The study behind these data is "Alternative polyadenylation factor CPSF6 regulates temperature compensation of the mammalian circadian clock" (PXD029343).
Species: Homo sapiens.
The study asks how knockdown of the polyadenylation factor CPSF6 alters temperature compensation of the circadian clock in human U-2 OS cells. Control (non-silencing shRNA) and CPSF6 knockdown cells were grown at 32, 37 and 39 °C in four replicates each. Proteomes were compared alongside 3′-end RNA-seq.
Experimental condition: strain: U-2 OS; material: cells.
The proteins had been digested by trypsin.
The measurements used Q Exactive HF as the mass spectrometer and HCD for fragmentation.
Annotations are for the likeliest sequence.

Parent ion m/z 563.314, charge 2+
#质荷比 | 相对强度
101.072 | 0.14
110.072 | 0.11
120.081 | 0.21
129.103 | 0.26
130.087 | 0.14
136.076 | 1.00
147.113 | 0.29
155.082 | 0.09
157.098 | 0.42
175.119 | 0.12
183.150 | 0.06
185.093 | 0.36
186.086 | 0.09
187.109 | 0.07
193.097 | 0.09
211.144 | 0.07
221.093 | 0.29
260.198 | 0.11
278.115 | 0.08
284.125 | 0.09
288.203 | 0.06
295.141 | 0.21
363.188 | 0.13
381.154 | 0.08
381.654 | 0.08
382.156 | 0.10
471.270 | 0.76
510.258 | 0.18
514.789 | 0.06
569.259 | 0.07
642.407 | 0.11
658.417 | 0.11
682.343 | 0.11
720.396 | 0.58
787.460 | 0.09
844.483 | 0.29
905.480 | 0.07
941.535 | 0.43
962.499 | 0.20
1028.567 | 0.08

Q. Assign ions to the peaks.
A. y1-18 = 129.103, y1-17 = 130.087, y1 = 147.113, a2 = 157.098, b2 = 185.093, y2 = 260.198, internal-PGE = 284.125, y9(2+) = 471.270, y10(2+) = 514.789, internal-PGEGEV = 569.259, y6 = 658.417, y7 = 787.460, y8 = 844.483, y9 = 941.535, y10 = 1028.567

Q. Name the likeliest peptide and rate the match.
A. PSPGEGEVLLK, probability 99%

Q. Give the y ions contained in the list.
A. y1, y2, y6, y7, y8, y9 and y10.

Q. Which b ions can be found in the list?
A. b2.

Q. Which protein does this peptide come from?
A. Quinone oxidoreductase PIG3 (TP53I3, Q53FA7), residues 23 to 33.